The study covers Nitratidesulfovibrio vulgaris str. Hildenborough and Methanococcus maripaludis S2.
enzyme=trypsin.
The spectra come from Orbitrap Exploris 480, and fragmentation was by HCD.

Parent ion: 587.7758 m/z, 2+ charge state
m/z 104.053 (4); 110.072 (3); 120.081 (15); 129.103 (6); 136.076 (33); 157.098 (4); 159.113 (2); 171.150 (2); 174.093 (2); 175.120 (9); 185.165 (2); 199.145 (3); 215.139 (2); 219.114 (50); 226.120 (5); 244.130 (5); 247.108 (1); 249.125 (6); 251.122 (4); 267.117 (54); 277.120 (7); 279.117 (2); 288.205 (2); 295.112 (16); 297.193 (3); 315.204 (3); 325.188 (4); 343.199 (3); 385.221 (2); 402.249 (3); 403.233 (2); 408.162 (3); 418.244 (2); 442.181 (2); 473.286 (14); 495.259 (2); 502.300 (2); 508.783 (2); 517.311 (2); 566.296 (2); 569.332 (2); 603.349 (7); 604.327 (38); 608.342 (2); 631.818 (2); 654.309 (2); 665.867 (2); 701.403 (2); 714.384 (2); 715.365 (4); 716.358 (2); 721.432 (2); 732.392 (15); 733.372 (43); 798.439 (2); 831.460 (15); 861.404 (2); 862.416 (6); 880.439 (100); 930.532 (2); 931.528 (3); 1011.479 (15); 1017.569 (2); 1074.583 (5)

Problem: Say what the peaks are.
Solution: y1 = 175.120, y2 = 288.205, y3 = 402.249, y4 = 473.286, y5 = 604.327, y6 = 733.372, y7 = 880.439, y8 = 1011.479, b2 = 295.112, b3 = 442.181, y3-17 = 385.221, y6-18 = 715.365, a2 = 267.117, FE-28 internal = 249.125, MF-28 internal = 251.122, FE internal = 277.120, MF internal = 279.117, MFE internal = 408.162, imm(M) = 104.053, imm(F) = 120.081, imm(Y) = 136.076

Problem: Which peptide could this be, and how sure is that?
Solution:
1. YMFEMANIR 99%

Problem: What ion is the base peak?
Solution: You are looking at y7 at m/z 880.439, which corresponds to the last 7 residues (FEMANIR), charge 1+.